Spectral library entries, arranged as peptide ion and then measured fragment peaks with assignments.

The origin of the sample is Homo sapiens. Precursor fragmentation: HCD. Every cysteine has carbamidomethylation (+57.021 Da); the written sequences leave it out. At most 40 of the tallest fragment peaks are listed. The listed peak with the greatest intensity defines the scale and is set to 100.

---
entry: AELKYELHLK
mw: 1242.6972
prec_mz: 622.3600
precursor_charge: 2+
peaks:
  - [110.072, 34, "immonium H"]
  - [126.092, 14]
  - [129.103, 100, "y1-18"]
  - [130.087, 14, "y1-17"]
  - [136.076, 18, "immonium Y"]
  - [147.113, 16, "y1"]
  - [155.082, 10]
  - [173.093, 24, "a2"]
  - [189.124, 9]
  - [201.088, 42, "b2"]
  - [212.103, 9]
  - [223.156, 10, "int(LH-28)"]
  - [229.118, 8]
  - [242.187, 28, "y2-18"]
  - [251.151, 28, "int(LH)"]
  - [260.197, 19, "y2"]
  - [262.142, 9]
  - [300.156, 13]
  - [364.236, 9, "int(LHL)"]
  - [380.194, 11, "int(ELH)"]
  - [397.257, 21, "y3"]
  - [465.777, 11, "y7(2+)"]
  - [478.767, 11]
  - [492.763, 14, "b8(2+)"]
  - [509.234, 10]
  - [510.342, 20, "y4"]
  - [522.319, 14, "y8(2+)"]
  - [534.299, 8, "int(ELKY)"]
  - [543.258, 18, "int(YELH)"]
  - [587.319, 8, "b5-18"]
  - [639.386, 14, "y5"]
  - [656.344, 20]
  - [671.352, 11]
  - [784.439, 24, "y6-18"]
  - [802.448, 88, "y6"]
  - [830.475, 15]
  - [847.462, 19, "b7"]
  - [930.548, 22, "y7"]
  - [984.522, 11, "b8"]
  - [1043.627, 11, "y8"]
Match confidence: 0.99

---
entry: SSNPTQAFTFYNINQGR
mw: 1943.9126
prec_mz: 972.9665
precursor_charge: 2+
peaks:
  - [111.006, 7]
  - [120.081, 12, "immonium F"]
  - [130.527, 6]
  - [134.584, 6]
  - [154.463, 5]
  - [158.398, 5]
  - [175.119, 10, "y1"]
  - [181.098, 8, "int(PT-18)"]
  - [199.107, 8, "int(PT)"]
  - [212.104, 9, "int(NP)"]
  - [232.141, 10, "y2"]
  - [261.391, 6]
  - [289.370, 7]
  - [309.156, 20, "int(PTQ-18)"]
  - [319.669, 9]
  - [327.165, 48, "int(PTQ)"]
  - [356.682, 9]
  - [398.202, 11, "int(PTQA)"]
  - [406.374, 8]
  - [474.243, 56, "y4"]
  - [597.268, 10, "b6-18"]
  - [670.512, 10]
  - [701.366, 60, "y6"]
  - [864.430, 76, "y7"]
  - [921.932, 12]
  - [1011.496, 62, "y8"]
  - [1012.514, 18]
  - [1112.542, 87, "y9"]
  - [1155.808, 12]
  - [1259.618, 100, "y10"]
  - [1330.648, 59, "y11"]
  - [1617.651, 13]
  - [1837.905, 15]
Match confidence: 0.99

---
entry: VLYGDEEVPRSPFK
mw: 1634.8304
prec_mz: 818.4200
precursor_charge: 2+
peaks:
  - [101.071, 7]
  - [102.055, 6, "immonium E"]
  - [110.072, 14]
  - [120.081, 12, "immonium F"]
  - [129.102, 46, "y1-18"]
  - [130.087, 11, "y1-17"]
  - [136.076, 100, "immonium Y"]
  - [147.113, 12, "y1"]
  - [175.119, 14]
  - [185.165, 93, "a2"]
  - [213.160, 50, "b2"]
  - [221.092, 6, "int(YG)"]
  - [228.134, 9]
  - [245.077, 7, "int(DE)"]
  - [249.159, 13]
  - [259.093, 8, "int(EE)"]
  - [336.119, 21, "int(YGD)"]
  - [391.235, 7, "y3"]
  - [465.161, 8, "int(YGDE)"]
  - [478.265, 8, "y4"]
  - [544.789, 6, "y9(2+)"]
  - [603.321, 15]
  - [630.810, 7, "y11(2+)"]
  - [634.364, 6, "y5"]
  - [651.607, 5]
  - [674.032, 6]
  - [712.348, 20, "y12(2+)"]
  - [714.395, 17, "y6-17"]
  - [731.419, 96, "y6"]
  - [787.902, 7]
  - [830.488, 28, "y7"]
  - [959.532, 26, "y8"]
  - [960.522, 12]
  - [1088.572, 26, "y9"]
  - [1132.528, 7]
  - [1203.607, 11, "y10"]
  - [1204.588, 9]
  - [1260.621, 44, "y11"]
  - [1262.613, 8]
  - [1423.691, 27, "y12"]
Match confidence: 0.99